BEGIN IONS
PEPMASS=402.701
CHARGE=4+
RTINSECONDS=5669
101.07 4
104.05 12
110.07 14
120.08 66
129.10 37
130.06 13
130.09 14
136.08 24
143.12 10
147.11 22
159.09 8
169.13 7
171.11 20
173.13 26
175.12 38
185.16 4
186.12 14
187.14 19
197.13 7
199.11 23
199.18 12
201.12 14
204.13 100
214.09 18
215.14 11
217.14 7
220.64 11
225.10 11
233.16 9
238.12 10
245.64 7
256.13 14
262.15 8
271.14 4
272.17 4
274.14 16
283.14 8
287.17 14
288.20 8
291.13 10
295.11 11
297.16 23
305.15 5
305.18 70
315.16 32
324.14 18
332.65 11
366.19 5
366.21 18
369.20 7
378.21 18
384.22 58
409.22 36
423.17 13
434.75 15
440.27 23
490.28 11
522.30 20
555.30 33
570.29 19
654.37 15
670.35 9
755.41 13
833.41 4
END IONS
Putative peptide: FM(+15.99)QWMLTVDHKR - good
Modifications: oxidation on M2; Monoisotopic mass: 1606.7748 Da; Matched intensity: 26%; Cleavages seen: 8 of 11; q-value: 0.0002
Labelled peaks:
175.12 y_1
440.27 y_3
220.64 y_3 2+
555.30 y_4
654.37 y_5
755.41 y_6
378.21 y_6 2+
434.75 y_7 2+
295.11 b_2
423.17 b_3
369.20 y_6-H2O 2+
101.07 Imm-Q
104.05 Imm-M
110.07 Imm-H
120.08 Imm-F
159.09 Imm-W

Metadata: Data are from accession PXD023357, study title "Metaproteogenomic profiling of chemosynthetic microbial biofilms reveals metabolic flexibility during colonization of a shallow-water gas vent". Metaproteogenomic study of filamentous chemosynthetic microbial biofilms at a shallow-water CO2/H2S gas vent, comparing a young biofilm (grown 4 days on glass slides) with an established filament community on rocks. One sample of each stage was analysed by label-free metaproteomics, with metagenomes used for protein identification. Conditions of this sample: organism: microbial mat metagenome (Epsilon- and Gammaproteobacteria); material: filamentous microbial biofilm; setting: shallow-water marine gas vent, about 3 m depth; extract: total protein, Laemmli buffer and urea, in-gel trypsin digest; method: label-free nanoLC-MS/MS, C18, Q Exactive HF, data-dependent acquisition. The digesting enzyme was trypsin.